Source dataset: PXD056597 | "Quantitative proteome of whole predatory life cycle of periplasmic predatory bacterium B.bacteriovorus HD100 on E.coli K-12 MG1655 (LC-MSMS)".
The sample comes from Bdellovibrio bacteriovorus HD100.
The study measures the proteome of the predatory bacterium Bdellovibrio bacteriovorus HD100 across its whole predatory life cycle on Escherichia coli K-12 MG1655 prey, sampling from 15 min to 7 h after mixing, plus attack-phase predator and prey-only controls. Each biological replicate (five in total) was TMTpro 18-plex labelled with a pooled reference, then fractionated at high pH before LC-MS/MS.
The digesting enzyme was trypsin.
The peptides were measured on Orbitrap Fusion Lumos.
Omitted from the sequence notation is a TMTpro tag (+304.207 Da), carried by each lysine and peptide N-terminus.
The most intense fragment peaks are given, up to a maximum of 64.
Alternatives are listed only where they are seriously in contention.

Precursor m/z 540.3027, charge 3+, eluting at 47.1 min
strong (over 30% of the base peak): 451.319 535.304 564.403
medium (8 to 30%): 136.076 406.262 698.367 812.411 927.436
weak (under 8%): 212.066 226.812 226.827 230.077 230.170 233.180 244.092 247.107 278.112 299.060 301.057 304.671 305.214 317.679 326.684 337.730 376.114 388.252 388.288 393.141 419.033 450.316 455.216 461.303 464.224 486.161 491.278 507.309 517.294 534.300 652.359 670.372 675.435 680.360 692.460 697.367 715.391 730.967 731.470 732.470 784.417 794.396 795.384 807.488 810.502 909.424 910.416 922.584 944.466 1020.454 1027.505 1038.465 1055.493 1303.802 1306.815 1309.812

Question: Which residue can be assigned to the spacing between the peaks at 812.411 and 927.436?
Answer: Observed 115.025, residue mass 115.027, matched to aspartate (D).

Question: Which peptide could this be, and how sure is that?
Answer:
* TEYNDQIK (99%)

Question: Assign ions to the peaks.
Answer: 451.32 y1; 535.30 b2; 564.40 y2; 698.37 b3; 136.08 imm. Y; 406.26 b1; 927.44 b5; 812.41 b4; 507.31 a2; 675.44 y3-17; 305.21 intact tag; 1055.49 b6; 670.37 a3; 244.09 internal-DQ; 230.08 internal-ND; 517.29 b2-18; 278.11 internal-YN; 393.14 internal-YND; 680.36 b3-18; 534.30 p-18(3+); 692.46 y3; 784.42 a4; 910.42 b5-17; 795.38 b4-17; 807.49 y4; 1027.51 a6; 1038.47 b6-17; 909.42 b5-18; 794.40 b4-18

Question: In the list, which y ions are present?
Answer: y1, y2, y3 and y4.

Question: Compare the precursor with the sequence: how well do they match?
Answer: Theory gives m/z 540.3026; the error is then +0.2 ppm.